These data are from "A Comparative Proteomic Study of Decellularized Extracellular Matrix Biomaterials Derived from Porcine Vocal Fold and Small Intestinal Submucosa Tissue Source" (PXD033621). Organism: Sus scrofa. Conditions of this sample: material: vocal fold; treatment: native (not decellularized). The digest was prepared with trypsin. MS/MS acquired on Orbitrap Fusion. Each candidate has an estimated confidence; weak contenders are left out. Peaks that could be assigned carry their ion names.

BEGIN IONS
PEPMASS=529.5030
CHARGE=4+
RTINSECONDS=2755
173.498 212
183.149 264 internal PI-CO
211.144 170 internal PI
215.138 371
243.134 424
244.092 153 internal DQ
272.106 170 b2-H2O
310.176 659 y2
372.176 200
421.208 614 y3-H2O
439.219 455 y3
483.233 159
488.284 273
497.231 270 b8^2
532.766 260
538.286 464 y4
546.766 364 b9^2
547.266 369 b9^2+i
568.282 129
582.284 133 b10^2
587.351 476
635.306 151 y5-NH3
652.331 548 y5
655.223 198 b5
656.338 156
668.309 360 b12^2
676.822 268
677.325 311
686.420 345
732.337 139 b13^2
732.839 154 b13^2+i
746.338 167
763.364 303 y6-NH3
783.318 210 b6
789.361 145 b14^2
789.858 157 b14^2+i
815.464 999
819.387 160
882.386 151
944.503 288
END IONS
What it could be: {"C[+58.0055]KGC[+58.0055]FKPIVAGDQNVEYK": 0.99}
Mods: carboxymethylation on C1 and carboxymethylation on C4 | Chemical formula: C92H143N23O30S2 | Calculated mass: 2113.9813 Da | Precursor mass error: +0.8 ppm | Intensity explained: 55% | Bonds covered: 10 of 17 | Observed mass: 2113.983 Da | Order not shown by the fragments: C1-F5, P7-I8, G11-D12, Y17-K18